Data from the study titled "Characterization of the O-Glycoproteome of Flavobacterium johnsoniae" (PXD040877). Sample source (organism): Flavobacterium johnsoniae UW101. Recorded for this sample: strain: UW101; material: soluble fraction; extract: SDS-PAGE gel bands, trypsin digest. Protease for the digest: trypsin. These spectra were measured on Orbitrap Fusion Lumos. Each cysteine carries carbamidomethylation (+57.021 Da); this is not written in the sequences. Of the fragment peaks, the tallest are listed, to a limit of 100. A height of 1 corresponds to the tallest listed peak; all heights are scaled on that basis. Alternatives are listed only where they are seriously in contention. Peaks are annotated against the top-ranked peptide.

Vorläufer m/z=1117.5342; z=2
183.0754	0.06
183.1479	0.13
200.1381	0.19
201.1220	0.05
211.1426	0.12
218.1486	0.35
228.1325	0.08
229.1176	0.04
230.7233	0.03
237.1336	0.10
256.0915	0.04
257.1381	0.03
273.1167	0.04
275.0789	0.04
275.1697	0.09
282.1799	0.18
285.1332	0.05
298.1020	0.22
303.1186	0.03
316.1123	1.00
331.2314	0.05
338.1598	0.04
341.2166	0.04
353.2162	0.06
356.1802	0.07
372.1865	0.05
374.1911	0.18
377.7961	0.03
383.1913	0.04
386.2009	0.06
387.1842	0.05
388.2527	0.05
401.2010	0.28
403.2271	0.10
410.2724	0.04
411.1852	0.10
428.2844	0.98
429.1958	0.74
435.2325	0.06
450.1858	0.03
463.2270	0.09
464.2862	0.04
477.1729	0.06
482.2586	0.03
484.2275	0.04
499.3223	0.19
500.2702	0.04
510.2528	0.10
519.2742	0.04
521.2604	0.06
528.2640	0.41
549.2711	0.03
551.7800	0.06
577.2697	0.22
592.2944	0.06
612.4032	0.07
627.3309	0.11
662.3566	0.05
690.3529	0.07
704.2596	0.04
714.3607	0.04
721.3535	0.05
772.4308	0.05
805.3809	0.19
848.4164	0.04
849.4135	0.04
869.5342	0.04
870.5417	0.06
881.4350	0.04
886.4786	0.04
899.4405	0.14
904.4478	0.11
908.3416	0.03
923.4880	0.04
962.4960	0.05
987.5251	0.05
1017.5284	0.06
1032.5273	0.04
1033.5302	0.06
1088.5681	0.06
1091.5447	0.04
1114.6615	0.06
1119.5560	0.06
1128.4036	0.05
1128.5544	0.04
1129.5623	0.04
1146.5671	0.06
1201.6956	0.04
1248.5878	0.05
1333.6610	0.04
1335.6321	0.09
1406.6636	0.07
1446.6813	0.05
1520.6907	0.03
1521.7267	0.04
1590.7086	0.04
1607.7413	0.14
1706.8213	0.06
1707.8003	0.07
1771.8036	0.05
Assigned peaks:
- 218.1486: y2
- 331.2314: y3
- 428.2844: y4
- 499.3223: y5
- 612.4032: y6
- 772.4308: y7
- 886.4786: y8
- 987.5251: y9
- 1088.5681: y10
- 1248.5878: y11
- 1335.6321: y12
- 1406.6636: y13
- 1607.7413: y15
- 1706.8213: y16
- 316.1123: b3
- 429.1958: b4
- 528.2640: b5
- 627.3309: b6
- 714.3607: b7
- 899.4405: b9
- 200.1381: y2-H2O
- 201.1220: y2-NH3
- 410.2724: y4-H2O
- 1590.7086: y15-NH3
- 183.0754: b2-H2O
- 298.1020: b3-H2O
- 411.1852: b4-H2O
- 510.2528: b5-H2O
- 881.4350: b9-H2O
- 401.2010: a4
- 500.2702: a5
- 183.1479: internal PL-CO
- 211.1426: internal PL
- 229.1176: internal DL
- 273.1167: internal SNA
- 275.0789: internal NC
- 282.1799: internal LAP
- 353.2162: internal APLA
- 372.1865: internal VSNA
- 477.1729: internal CTTN
Proposed sequence: (+42.01)-ASDLVVSNASCTTNCLAPLAK [probable]
Modifications: acetylation on the N-terminus | Calculated mass: 2233.0719 Da | Precursor error: -8.1 ppm | Explained intensity: 65% | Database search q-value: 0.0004 | Protein match: Glyceraldehyde-3-phosphate dehydrogenase (Fjoh_4590, A5FB24) | Residues: 141-161 | Residues the ladder does not order: A1-D3, A20-K21